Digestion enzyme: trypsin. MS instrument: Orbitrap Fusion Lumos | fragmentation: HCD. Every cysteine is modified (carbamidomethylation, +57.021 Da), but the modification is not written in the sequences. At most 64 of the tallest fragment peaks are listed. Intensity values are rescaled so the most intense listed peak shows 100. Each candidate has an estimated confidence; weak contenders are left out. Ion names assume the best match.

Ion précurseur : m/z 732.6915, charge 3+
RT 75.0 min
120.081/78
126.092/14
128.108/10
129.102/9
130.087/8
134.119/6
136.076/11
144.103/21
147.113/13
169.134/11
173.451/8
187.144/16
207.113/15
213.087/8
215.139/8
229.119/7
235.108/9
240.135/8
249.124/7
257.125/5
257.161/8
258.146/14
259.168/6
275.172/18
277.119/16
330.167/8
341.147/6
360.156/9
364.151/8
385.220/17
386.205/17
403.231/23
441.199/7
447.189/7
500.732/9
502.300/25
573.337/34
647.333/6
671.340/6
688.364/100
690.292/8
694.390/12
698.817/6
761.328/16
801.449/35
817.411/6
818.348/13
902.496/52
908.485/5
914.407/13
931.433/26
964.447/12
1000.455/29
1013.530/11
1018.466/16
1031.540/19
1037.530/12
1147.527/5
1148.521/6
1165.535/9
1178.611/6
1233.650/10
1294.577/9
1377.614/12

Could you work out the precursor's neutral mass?
The expression (m/z − 1.00728) × 3 evaluates to 2195.053 Da.

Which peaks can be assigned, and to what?
y1 +K = 147.113, y2 +Q = 275.172, y3 +Q = 403.231, y4 +V = 502.300, y5 +A = 573.337, y6 +D = 688.364, y7 +L = 801.449, y8 +T = 902.496, y9 +E = 1031.540, y10 +F = 1178.611, b5 = 690.292, b6 +A = 761.328, b7 +G = 818.348, b8 +L = 931.433, b9 +S = 1018.466, b10 +F = 1165.535, b11 +E = 1294.577, y1-H2O = 129.102, y1-NH3 = 130.087, y2-H2O = 257.161, y2-NH3 = 258.146, y3-H2O = 385.220, y3-NH3 = 386.205, y6-NH3 = 671.340, y9-H2O = 1013.530, b8-NH3 = 914.407, b9-H2O = 1000.455, b10-H2O = 1147.527, b12-H2O = 1377.614, int TL-CO = 187.144, int SF-CO = 207.113, int TL = 215.139, int LD = 229.119, int SF = 235.108, int FE-CO = 249.124, int QQ = 257.125, int FE = 277.119, int TLD = 330.167, int PEN = 341.147, int SFE = 364.151, imm F = 120.081, imm Y = 136.076, b10-H2O isotope = 1148.521

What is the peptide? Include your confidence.
YPENWAGLSFETLDAVQQK [98%]